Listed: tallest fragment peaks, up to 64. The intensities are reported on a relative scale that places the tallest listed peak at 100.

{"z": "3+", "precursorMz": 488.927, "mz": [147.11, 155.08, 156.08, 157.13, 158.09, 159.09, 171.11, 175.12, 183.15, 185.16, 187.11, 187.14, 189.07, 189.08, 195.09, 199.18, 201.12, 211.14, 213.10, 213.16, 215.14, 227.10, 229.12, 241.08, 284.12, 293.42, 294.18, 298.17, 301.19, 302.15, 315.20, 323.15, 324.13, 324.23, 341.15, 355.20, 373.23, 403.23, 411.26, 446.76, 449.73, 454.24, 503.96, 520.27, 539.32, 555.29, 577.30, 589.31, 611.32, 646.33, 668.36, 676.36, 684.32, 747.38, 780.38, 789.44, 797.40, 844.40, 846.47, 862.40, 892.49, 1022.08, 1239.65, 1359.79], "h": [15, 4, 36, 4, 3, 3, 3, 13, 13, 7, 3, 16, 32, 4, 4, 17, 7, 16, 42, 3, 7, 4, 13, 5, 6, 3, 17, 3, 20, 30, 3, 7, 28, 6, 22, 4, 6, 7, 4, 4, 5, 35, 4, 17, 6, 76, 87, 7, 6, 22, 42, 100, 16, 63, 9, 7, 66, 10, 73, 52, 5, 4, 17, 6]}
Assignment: IPLSQEEITLQGH
Confidence: 99%
PTMs: none; Monoisotopic mass: 1463.7620 Da; From protein: Methylcrotonoyl-CoA carboxylase subunit alpha, mitochondrial (MCCC1, Q96RQ3); Location: 368-380; Species: Homo sapiens
What each peak is:
y_1: 156.08
y_2: 213.10
y_3: 341.15
y_4: 454.24
y_5: 555.29
b_2: 211.14
b_3: 324.23
b_4: 411.26
b_5: 539.32
b_6: 668.36
b_7: 797.40
y_2-H2O: 195.09
y_3-H2O: 323.15
y_3-NH3: 324.13
b_7-NH3: 780.38
b_8-H2O: 892.49
a_2: 183.15
int(PLS): 298.17
int(PLSQEE): 684.32

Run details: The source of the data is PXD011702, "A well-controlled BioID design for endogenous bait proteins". Sample from Homo sapiens. Recorded for this sample: strain: HCT116; material: cells; treatment: doxorubicin and biotin; dose: doxorubicin 1 µM; biotin 50 µM; time: 24 h; medium: McCoy's 5A with dialyzed FBS; extract: streptavidin enrichment of biotinylated proteins. Digested with trypsin. Instrument = Q Exactive. The peak lists were processed by MaxQuant, which moves fragments of known charge to their 1+ m/z.